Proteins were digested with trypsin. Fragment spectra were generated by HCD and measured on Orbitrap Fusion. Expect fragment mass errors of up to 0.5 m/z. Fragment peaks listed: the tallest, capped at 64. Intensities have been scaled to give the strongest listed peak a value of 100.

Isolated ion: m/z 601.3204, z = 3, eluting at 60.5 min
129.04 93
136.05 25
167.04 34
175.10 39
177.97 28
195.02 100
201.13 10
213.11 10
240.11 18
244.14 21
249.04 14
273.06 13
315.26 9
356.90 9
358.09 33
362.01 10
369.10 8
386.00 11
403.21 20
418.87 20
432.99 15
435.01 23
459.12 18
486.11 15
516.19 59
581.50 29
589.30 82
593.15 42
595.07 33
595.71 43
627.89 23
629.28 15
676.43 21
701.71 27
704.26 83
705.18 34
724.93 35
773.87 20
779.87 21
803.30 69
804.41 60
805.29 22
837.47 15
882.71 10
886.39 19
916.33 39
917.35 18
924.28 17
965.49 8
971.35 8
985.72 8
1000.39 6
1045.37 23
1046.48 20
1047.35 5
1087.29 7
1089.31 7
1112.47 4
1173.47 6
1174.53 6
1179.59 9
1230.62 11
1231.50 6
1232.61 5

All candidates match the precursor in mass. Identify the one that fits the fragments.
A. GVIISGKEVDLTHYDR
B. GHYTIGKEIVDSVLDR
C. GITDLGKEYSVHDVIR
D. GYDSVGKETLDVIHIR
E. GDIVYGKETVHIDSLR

GHYTIGKEIVDSVLDR, choice B.

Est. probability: 0.99
Peaks accounted for: {"immonium Y": 136.05, "a2": 167.04, "y1": 175.10, "b2": 195.02, "y2-NH3": 273.06, "b6²⁺": 315.26, "b3": 358.09, "y3": 403.21, "b4": 459.12, "y5": 589.30, "b6": 629.28, "y6": 704.26, "y6 isotope": 705.18, "y7": 803.30, "b8": 886.39, "y8": 916.33, "y8 isotope": 917.35, "y9": 1045.37, "y10": 1173.47, "y10 isotope": 1174.53, "y11": 1230.62, "y11 isotope": 1231.50}